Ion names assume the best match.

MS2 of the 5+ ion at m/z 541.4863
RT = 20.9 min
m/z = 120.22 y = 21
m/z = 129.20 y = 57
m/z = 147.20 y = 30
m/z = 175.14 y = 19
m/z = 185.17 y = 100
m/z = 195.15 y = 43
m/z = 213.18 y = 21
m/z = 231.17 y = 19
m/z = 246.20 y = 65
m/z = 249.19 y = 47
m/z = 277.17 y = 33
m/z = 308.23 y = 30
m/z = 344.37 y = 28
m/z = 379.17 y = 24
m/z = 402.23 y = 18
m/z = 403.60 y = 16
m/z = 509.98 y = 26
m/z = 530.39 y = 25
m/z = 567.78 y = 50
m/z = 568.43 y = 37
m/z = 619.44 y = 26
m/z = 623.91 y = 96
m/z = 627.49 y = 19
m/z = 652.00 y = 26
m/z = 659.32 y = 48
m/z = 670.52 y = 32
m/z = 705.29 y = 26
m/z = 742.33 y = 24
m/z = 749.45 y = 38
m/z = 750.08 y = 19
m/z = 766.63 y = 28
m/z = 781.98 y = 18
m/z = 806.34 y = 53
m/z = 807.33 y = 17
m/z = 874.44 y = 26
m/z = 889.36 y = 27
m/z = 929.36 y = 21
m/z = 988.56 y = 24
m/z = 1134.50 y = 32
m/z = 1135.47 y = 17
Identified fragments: y(1) +K = 147.20; y(2) +V = 246.20; y(7) = 874.44; y(9) +PY = 1134.50; y(9) 2+ = 567.78; y(16) 2+ = 988.56; y(16) 3+ = 659.32; y(17) 3+ +H = 705.29; y(19) 3+ +LA = 766.63; b(2) +VI = 213.18; y(1)-H2O = 129.20; a(2) = 185.17; y(12) 2+ or b(20) 3+ = 781.98; y(9) isotope = 1135.47
Potential peptides:
1. VIGHLAHGNLEYKHPYLEDRDVK (90%)
Precursor mass error: +0.8 ppm
Matched intensity: 41%
Cleavages seen: 8 of 22
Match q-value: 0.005
Observed mass: 2702.395 Da
Order taken from the database: V1-I2, G3-H4, L5-A6, G8-H14, P15-Y16, L17-D21

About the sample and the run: The digesting enzyme was trypsin. Measured on Orbitrap Fusion (HCD). Expect fragment mass errors of up to 0.5 m/z.